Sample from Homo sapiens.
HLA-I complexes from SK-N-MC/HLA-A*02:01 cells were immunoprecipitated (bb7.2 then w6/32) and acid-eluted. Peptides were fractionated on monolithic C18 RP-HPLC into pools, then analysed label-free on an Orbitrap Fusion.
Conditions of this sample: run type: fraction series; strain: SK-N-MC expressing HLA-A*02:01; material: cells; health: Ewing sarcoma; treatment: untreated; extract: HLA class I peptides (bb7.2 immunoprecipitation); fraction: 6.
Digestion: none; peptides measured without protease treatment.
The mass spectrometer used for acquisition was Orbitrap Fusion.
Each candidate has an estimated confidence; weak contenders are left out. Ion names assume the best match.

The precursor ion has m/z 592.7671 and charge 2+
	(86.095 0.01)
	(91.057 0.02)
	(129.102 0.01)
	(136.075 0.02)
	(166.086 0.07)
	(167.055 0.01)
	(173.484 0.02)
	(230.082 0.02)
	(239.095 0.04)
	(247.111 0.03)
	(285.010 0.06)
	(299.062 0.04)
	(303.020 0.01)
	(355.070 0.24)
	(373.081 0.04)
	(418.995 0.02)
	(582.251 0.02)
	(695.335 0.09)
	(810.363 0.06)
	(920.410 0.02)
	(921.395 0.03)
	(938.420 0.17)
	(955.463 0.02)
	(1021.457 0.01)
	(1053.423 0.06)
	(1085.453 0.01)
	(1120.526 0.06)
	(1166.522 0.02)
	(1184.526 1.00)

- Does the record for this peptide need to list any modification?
  Affirmative: oxidation on M2.

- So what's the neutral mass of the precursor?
  That works out to 1183.520 Da: (m/z − 1.00728) × 2.

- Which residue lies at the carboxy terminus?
  L/I, leucine or isoleucine.

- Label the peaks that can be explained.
  1184.526: precursor
938.420: y7
695.335: y5
1053.423: b8
810.363: y6
921.395: y7-17
247.111: b2
136.075: imm Y
920.410: y7-18
1085.453: y8
1021.457: y8-64
86.095: imm L/I

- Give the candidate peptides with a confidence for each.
  VM[+15.9949]QDYRDEL
ID confidence: confident, 99%

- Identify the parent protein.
  Condensin-2 complex subunit D3 (NCAPD3, P42695), residues 1230 to 1238.